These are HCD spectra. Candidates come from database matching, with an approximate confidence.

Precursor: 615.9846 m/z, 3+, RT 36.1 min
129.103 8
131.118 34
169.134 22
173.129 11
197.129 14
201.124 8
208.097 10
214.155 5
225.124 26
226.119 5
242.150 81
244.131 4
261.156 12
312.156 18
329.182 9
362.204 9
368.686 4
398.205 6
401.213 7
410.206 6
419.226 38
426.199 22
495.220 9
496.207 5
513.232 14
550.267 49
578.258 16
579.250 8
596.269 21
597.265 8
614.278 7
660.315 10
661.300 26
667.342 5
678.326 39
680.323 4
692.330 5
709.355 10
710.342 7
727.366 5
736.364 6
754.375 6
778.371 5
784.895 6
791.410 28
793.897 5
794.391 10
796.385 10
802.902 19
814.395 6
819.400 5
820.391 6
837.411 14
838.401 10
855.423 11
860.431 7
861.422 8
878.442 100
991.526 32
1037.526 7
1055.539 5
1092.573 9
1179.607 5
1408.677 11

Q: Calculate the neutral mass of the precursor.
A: That works out to 1844.932 Da: (m/z − 1.00728) × 3.

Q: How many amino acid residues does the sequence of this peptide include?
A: It contains 17 residues.

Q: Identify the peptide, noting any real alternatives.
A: LQPVDNSTISLQMGTNK (prob. 99%)

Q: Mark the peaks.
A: 878.442 = y8+; 242.150 = b2+; 550.267 = y5+; 678.326 = y6+; 419.226 = y4+; 991.526 = y9+; 791.410 = y7+; 661.300 = y6-NH3+; 225.124 = b2-NH3+; 169.134 = int. PV-CO; 426.199 = int. PVDN; 802.902 = y15++; 312.156 = int. PVD; 837.411 = b8-H2O+; 513.232 = int. PVDNS; 197.129 = int. PV; 261.156 = y2+; 855.423 = b8+; 173.129 = int. IS-CO; 1408.677 = y13+; 838.401 = b8-NH3+; 660.315 = y6-H2O+; 794.391 = y15-NH3++; 362.204 = y3+; 1092.573 = y10+; 329.182 = int. SLQ; 129.103 = y1-H2O+; 201.124 = int. IS; 861.422 = y8-NH3+; 860.431 = y8-H2O+; 401.213 = y4-H2O+; 614.278 = int. PVDNST; 1037.526 = b10-H2O+; 736.364 = b7-H2O+; 754.375 = b7+; 214.155 = a2+; 793.897 = y15-H2O++; 1055.539 = b10+; 226.119 = int. QP; 667.342 = b6+; 1179.607 = y11+; 244.131 = y2-NH3+